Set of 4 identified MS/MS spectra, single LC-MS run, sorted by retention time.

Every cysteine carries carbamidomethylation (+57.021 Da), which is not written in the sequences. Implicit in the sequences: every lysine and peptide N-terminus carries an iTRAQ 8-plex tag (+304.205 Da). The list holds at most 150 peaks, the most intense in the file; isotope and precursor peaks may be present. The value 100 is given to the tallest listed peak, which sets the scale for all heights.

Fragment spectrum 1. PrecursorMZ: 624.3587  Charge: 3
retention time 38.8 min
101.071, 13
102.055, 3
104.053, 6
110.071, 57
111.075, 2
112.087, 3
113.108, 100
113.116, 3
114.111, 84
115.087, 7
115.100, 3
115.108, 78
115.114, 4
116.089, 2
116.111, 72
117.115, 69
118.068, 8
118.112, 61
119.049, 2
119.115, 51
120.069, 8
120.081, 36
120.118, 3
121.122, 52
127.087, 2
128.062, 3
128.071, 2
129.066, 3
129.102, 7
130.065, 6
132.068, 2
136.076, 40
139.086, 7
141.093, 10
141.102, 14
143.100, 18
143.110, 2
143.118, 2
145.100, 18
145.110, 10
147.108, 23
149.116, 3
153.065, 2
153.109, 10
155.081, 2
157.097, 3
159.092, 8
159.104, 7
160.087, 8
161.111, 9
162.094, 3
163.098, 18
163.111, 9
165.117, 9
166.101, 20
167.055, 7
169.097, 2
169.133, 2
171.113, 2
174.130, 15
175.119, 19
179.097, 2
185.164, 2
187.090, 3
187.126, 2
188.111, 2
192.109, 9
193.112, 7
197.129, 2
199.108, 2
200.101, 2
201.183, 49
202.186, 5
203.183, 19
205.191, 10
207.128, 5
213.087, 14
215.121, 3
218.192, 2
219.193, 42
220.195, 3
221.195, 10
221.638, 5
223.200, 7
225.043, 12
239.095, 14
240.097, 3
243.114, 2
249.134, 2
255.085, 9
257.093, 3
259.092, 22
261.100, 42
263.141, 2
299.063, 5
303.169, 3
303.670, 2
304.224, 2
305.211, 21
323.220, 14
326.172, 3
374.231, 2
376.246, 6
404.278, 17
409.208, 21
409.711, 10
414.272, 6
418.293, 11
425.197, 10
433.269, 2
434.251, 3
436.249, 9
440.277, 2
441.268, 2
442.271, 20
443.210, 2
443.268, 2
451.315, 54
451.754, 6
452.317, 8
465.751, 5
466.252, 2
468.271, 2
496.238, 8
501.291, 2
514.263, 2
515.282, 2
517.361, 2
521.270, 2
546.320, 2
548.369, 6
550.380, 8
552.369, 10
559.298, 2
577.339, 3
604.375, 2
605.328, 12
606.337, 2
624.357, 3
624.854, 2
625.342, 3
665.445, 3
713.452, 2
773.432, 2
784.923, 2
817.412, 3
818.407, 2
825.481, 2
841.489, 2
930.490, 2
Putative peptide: HYPDLVQYVK via the M+1 peak, probability 0.98
Theoretical neutral mass: 1869.0610 Da; Order not shown by the fragments: P3-D4
Identified fragments:
imm Q 101.07
imm H 110.07
imm H+i 111.08
reporter 113.11
reporter 113.12
reporter 114.11
reporter 115.11
reporter 115.11
reporter 116.11
reporter 117.12
reporter 118.11
reporter 119.12
reporter 120.12
reporter 121.12
imm Y 136.08
b1²⁺ 221.64
b2²⁺ 303.17
b2²⁺+i 303.67
intact tag 305.21
b4²⁺ 409.21
b4²⁺+i 409.71
a1 414.27
b1 442.27
y1 451.32
y1+i 452.32
b5²⁺ 465.75
b5²⁺+i 466.25
b6²⁺ 515.28
y2 550.38
a2 577.34
b2 605.33
y3 713.45
b4 817.41
y4 841.49
b5 930.49

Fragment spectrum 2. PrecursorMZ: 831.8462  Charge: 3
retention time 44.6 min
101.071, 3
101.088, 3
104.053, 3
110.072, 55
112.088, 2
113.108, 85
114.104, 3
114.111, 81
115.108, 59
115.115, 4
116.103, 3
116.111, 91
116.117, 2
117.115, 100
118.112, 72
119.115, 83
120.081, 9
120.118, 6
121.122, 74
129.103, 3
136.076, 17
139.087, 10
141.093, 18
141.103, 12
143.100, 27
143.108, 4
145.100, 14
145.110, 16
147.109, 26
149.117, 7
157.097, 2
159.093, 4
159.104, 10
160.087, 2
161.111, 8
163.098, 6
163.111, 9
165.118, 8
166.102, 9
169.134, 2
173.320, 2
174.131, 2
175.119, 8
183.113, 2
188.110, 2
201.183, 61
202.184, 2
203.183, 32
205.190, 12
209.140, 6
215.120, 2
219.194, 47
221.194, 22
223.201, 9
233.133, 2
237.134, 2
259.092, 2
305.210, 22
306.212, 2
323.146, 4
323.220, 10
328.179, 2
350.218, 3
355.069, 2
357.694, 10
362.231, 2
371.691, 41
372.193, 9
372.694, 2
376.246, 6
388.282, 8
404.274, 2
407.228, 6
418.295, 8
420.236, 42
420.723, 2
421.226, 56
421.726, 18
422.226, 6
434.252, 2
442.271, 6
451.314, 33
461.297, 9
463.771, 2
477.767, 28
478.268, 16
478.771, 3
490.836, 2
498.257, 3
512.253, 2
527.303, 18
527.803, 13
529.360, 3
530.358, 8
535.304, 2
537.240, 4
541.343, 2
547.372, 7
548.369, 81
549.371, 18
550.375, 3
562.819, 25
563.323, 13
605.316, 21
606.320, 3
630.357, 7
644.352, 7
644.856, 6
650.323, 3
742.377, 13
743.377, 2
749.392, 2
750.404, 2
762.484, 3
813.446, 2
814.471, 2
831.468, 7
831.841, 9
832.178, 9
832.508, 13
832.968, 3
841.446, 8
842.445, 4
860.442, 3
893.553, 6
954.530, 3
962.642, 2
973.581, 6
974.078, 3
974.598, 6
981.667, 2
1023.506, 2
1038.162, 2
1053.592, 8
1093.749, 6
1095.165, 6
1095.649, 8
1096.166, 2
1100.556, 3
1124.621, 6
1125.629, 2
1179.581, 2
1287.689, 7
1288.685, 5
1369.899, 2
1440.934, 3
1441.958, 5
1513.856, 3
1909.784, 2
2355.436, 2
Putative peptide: N[Deamidated]GQHVLVAYILKPK, probability 0.99
Theoretical neutral mass: 2492.5247 Da; Error: -3.2 ppm; Order not shown by the fragments: G2-Q3
Identified fragments:
imm Q 101.07
imm H 110.07
reporter 113.11
reporter 114.10
reporter 114.11
reporter 115.11
reporter 115.12
reporter 116.10
reporter 116.11
reporter 116.12
reporter 117.12
reporter 118.11
reporter 119.12
reporter 120.12
reporter 121.12
imm Y 136.08
internal HV-CO 209.14
internal HV 237.13
intact tag 305.21
intact tag+i 306.21
internal GQH 323.15
internal HVL 350.22
b4²⁺ 371.69
b4²⁺+i 372.19
b4²⁺+2i 372.69
b1 420.24
b5²⁺ 421.23
b5²⁺+i 421.73
b5²⁺+2i 422.23
y1 451.31
b6²⁺ 477.77
b6²⁺+i 478.27
b6²⁺+2i 478.77
y3²⁺ 490.84
b7²⁺ 527.30
b7²⁺+i 527.80
y2-H2O 530.36
y4²⁺ 547.37
y2 548.37
y2+i 549.37
y2+2i 550.38
b8²⁺ 562.82
b8²⁺+i 563.32
b3 605.32
b3+i 606.32
b9²⁺ 644.35
b9²⁺+i 644.86
b4 742.38
b4+i 743.38
a5 813.45
precursor³⁺ 831.84
precursor³⁺+i 832.18
precursor³⁺+2i 832.51
b5 841.45
b5+i 842.45
b6 954.53
b12²⁺ 973.58
b12²⁺+i 974.08
b7 1053.59
y4 1093.75
b8 1124.62
b8+i 1125.63
b9 1287.69
b9+i 1288.69
y6 1369.90
y7 1440.93
b11 1513.86

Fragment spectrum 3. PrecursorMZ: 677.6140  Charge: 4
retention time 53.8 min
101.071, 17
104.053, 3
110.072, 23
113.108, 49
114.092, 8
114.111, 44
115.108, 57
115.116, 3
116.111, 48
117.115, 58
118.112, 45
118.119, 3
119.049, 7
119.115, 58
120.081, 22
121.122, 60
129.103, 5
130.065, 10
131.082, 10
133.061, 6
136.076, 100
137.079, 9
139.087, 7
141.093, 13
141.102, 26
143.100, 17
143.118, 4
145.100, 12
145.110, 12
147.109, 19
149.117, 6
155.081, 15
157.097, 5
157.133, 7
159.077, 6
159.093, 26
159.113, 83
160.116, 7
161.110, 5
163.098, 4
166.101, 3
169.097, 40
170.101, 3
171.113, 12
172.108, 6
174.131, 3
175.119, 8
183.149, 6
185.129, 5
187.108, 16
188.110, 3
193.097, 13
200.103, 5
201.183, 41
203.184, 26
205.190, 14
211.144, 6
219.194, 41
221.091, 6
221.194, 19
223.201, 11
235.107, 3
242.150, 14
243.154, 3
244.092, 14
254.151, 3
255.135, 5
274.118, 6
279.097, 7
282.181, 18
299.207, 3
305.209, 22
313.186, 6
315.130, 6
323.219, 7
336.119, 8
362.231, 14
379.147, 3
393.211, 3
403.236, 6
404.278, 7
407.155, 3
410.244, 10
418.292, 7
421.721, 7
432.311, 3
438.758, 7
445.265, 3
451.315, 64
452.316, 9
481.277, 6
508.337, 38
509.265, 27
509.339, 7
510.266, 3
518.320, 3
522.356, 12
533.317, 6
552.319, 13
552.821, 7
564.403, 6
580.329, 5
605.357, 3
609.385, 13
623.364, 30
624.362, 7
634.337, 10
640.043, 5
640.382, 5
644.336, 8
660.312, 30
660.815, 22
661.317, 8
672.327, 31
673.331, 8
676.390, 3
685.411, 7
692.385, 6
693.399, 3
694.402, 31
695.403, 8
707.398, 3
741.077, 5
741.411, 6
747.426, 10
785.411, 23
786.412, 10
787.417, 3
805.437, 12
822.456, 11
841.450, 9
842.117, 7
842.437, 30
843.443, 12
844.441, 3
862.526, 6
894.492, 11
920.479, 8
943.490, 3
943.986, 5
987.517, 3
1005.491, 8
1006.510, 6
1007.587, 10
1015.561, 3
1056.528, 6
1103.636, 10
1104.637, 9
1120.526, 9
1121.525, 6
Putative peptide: GM[Oxidation]YLGYDQAVALPALQADGK via the M+2 peak, probability 0.98
Theoretical neutral mass: 2704.4356 Da; Order not shown by the fragments: Q8-L12, P13-L15
Identified fragments:
imm Q 101.07
imm M 104.05
reporter 113.11
reporter 114.11
reporter 115.11
reporter 115.12
reporter 116.11
reporter 117.12
reporter 118.11
reporter 118.12
reporter 119.12
reporter 121.12
imm Y 136.08
imm Y+i 137.08
internal AVA 242.15
internal AVA+i 243.15
internal ADG 244.09
internal ALP 282.18
intact tag 305.21
internal ALQ 313.19
internal DQA 315.13
internal GYD 336.12
b1 362.23
internal YDQ 407.16
b2-CH4SO 445.27
y1 451.32
y1+i 452.32
a2 481.28
y2 508.34
b2 509.27
y2+i 509.34
b2+i 510.27
y8²⁺ 552.32
y8²⁺+i 552.82
y3-H2O 605.36
y3 623.36
y3+i 624.36
a3 644.34
b3 672.33
b3+i 673.33
y4-H2O 676.39
y4 694.40
y4+i 695.40
b4 785.41
b4+i 786.41
b4+2i 787.42
y5-NH3 805.44
y5 822.46
b5 842.44
b5+i 843.44
b5+2i 844.44
b6 1005.49
b7-CH4SO 1056.53
y8 1103.64
y8+i 1104.64
b7 1120.53
b7+i 1121.53

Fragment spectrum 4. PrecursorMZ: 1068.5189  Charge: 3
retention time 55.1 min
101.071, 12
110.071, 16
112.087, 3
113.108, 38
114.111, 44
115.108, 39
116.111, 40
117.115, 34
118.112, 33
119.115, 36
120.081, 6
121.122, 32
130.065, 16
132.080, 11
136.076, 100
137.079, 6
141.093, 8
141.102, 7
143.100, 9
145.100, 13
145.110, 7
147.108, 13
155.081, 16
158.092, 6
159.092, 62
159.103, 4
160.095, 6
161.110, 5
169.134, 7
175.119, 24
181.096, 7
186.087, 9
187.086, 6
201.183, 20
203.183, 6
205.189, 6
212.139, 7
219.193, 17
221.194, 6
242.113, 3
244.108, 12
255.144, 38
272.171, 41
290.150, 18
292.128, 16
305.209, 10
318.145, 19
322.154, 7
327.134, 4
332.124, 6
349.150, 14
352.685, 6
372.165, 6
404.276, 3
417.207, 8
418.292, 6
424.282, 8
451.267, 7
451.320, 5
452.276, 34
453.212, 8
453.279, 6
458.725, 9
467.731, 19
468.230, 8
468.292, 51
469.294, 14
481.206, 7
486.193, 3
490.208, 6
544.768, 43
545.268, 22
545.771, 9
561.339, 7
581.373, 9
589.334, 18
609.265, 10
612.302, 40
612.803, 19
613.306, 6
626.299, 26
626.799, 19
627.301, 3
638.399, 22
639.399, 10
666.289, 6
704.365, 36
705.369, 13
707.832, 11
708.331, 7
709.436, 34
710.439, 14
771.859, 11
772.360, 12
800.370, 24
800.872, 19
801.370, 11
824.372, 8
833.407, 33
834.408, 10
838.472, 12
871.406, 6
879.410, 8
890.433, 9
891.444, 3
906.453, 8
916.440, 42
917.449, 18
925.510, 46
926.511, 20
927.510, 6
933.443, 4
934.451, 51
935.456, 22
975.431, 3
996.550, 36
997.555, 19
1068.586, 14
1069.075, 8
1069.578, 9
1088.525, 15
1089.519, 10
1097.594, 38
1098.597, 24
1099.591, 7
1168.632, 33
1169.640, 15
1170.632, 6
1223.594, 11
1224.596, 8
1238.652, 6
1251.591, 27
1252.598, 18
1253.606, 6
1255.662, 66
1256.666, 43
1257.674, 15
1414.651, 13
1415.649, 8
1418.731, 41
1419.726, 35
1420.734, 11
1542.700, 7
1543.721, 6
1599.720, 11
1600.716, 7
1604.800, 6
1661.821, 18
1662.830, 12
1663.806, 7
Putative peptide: FHDETPGYYQGWYSATASAT[Formyl]GLPVPR, probability 0.85
Theoretical neutral mass: 3202.5303 Da; Error: +1.4 ppm; Order not shown by the fragments: P6-G7, A19-T20, P23-V24
Identified fragments:
imm Q 101.07
imm H 110.07
imm R-NH3 112.09
reporter 113.11
reporter 114.11
reporter 115.11
reporter 116.11
reporter 117.12
reporter 118.11
reporter 119.12
reporter 121.12
imm Y 136.08
imm Y+i 137.08
internal PG 155.08
y1-NH3 158.09
imm W 159.09
imm W+i 160.10
y1 175.12
internal QG 186.09
internal GW 244.11
y2-NH3 255.14
y2 272.17
internal YQ 292.13
internal PGY 318.15
internal YY 327.13
internal YQG 349.15
b3²⁺ 352.69
internal QGW 372.17
b4²⁺ 417.21
a1 424.28
y4-NH3 451.27
b1 452.28
b1+i 453.28
b5-H2O²⁺ 458.73
b5²⁺ 467.73
b5²⁺+i 468.23
y4 468.29
y4+i 469.29
internal PGYY 481.21
b7²⁺ 544.77
b7²⁺+i 545.27
b7²⁺+2i 545.77
a2 561.34
y5 581.37
b2 589.33
internal PGYYQ 609.27
b8²⁺ 626.30
b8²⁺+i 626.80
b8²⁺+2i 627.30
y6 638.40
y6+i 639.40
internal PGYYQG 666.29
b3 704.37
b3+i 705.37
b9²⁺ 707.83
b9²⁺+i 708.33
b10²⁺ 771.86
b10²⁺+i 772.36
b11²⁺ 800.37
b11²⁺+i 800.87
b11²⁺+2i 801.37
b4 833.41
b4+i 834.41
y8 838.47
b5-H2O 916.44
b5-H2O+i 917.45
y9 925.51
y9+i 926.51
y9+2i 927.51
b5 934.45
b5+i 935.46
y10 996.55
y10+i 997.56
b7 1088.53
b7+i 1089.52
y11 1097.59
y11+i 1098.60
y11+2i 1099.59
y12 1168.63
y12+i 1169.64
a8 1223.59
a8+i 1224.60
y13-NH3 1238.65
b8 1251.59
b8+i 1252.60
b8+2i 1253.61
y13 1255.66
y13+i 1256.67
y13+2i 1257.67
b9 1414.65
b9+i 1415.65
y14 1418.73
y14+i 1419.73
y14+2i 1420.73
b10 1542.70
b11 1599.72
b11+i 1600.72
y15 1604.80
y16 1661.82
y16+i 1662.83

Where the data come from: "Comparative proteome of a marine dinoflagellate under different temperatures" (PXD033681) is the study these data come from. Taxonomy: Prorocentrum donghaiense. Recorded for this sample: material: cells; medium: K medium in filtered seawater (30 psu); itraq mix: 19, 22, 25 and 28 °C, two biological replicates each. Proteolysis was carried out with trypsin. Note that the data were acquired on Q Exactive with HCD fragmentation.